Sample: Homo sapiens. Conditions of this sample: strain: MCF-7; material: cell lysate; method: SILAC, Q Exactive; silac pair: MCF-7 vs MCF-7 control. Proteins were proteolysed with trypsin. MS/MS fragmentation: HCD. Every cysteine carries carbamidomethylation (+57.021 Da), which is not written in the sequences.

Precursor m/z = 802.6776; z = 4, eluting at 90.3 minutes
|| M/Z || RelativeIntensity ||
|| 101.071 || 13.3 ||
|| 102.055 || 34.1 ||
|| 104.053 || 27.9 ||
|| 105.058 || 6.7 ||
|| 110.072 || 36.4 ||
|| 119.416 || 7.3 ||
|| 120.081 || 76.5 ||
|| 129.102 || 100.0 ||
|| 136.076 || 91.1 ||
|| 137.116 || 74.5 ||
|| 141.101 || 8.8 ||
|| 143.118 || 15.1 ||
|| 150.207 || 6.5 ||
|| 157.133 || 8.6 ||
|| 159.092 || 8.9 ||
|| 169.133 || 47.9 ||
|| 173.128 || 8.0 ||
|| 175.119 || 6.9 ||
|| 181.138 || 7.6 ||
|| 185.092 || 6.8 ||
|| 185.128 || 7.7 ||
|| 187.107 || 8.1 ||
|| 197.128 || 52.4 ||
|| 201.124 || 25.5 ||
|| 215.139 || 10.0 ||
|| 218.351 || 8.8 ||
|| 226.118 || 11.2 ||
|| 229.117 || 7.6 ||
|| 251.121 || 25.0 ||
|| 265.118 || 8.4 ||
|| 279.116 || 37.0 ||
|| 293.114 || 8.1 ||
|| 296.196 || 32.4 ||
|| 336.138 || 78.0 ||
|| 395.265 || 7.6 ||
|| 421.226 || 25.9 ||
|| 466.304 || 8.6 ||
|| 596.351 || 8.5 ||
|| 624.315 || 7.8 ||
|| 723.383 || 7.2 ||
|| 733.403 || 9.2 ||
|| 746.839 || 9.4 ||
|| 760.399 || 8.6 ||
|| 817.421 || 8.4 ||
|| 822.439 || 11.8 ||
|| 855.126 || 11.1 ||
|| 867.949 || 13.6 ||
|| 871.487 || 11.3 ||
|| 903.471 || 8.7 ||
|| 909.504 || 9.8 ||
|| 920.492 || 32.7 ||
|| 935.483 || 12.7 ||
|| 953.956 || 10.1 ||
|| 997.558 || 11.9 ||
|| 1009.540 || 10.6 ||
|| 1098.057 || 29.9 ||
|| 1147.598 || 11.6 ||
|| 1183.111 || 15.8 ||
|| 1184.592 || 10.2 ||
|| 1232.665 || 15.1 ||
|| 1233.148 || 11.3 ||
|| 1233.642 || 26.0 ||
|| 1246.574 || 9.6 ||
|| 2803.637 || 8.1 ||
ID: MFGIPVVVAVNAFKTDTESELDLISRLSR
Est. probability: 90%
Alternative assignments: nothing close
Molecular formula: C143H235N37O44S
Theoretical neutral mass: 3206.7009 Da
Error: -6.1 ppm
Matched intensity: 37%
Backbone bonds with an ion: 11 of 28
From protein: C-1-tetrahydrofolate synthase, cytoplasmic (MTHFD1, P11586)
Protein positions: 747-775
Order not fixed by the main ion series: M1-F2, P5-V6, N11-K14, D16-S28
Ion assignments: immonium E at 102.055 | immonium M at 104.053 | immonium M isotope at 105.058 | immonium F at 120.081 | y1 at 175.119 | a2 at 251.121 | b2 at 279.116 | PVV internal at 296.196 | b3 at 336.138 | PVVV internal at 395.265 | PVVVA internal at 466.304 | y14++ at 817.421 | y23+++ at 855.126 | y15++ at 867.949 | y25+++ at 920.492 | y19++ at 1098.057 | y20++ at 1147.598 | y21++ at 1183.111 | y22++ at 1232.665